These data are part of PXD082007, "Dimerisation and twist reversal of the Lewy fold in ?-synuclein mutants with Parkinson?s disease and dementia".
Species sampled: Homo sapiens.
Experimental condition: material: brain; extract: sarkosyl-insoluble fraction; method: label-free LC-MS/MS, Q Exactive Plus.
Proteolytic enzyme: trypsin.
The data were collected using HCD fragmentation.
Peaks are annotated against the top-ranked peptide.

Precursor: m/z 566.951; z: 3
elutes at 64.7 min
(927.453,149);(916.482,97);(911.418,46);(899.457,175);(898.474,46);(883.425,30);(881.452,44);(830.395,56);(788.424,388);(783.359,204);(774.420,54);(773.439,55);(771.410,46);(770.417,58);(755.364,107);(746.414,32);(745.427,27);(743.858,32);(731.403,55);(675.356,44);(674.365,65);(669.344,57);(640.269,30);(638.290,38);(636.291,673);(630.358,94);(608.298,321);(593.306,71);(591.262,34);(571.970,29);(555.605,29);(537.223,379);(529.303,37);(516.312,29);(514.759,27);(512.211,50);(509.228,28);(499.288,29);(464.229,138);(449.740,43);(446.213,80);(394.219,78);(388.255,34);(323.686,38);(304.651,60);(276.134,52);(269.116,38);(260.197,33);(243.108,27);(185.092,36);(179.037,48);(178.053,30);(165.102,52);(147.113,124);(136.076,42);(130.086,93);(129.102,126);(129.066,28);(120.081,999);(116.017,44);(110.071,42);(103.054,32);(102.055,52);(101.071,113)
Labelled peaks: y1 +K at 147.113, y2 +I at 260.197, y3 +Q at 388.255, y4 +Q at 516.312, y5 +N at 630.358, y6 +T at 731.403, y7 +G at 788.424, y8 +Q at 916.482, b4 at 537.223, b4^2 at 269.116, b5 +V at 636.291, b6 +F at 783.359, b7 +Q at 911.418, y1-H2O at 129.102, y1-NH3 at 130.086, y4-NH3 at 499.288, y7-H2O at 770.417, y8-H2O at 898.474, y8-NH3 at 899.457, y8-H2O^2 at 449.740, a4 at 509.228, a5 at 608.298, a6 at 755.364, a7 at 883.425, internal NQ at 243.108, internal FQ at 276.134, imm(Q) at 101.071, imm(F) at 120.081, imm(Y) at 136.076
Possible peptides:
* RYGC[+57.0215]VFQGTNQQIK: confident
Modifications: carbamidomethylation on C4 | Elemental formula: C73H115N23O22S | Monoisotopic mass: 1697.8308 Da | Bonds covered: 10 of 13 | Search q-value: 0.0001 | From protein: TNF receptor-associated factor 3 (TRAF3, Q13114) | Precursor neutral mass: 1697.831 Da